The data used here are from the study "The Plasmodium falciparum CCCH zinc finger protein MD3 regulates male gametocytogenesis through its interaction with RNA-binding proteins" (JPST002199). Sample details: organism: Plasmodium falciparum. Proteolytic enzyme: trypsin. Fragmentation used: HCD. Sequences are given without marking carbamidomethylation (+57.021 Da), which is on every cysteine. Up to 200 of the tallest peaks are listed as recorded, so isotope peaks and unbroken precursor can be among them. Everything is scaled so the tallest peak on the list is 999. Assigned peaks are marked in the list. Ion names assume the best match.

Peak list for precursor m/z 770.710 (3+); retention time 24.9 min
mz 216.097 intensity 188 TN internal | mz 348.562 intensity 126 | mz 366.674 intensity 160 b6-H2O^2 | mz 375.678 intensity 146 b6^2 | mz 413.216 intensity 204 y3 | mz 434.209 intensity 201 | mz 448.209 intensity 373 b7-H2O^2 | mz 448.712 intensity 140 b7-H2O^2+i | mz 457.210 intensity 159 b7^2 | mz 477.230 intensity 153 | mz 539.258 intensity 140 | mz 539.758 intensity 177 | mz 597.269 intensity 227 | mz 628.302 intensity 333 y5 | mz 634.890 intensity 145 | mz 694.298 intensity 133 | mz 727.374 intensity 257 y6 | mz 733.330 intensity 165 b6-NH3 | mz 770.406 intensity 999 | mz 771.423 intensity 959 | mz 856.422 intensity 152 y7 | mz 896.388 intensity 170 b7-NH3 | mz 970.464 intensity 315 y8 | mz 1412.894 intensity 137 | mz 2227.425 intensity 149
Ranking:
1. QEQIHNYVTNLNEVSQHEK	90%
Modified residues: none; Calculated mass: 2309.1036 Da; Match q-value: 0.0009; Measured neutral mass: 2309.108 Da; Order not shown by the fragments: Q1-N6, V8-L11, S15-Q16, H17-K19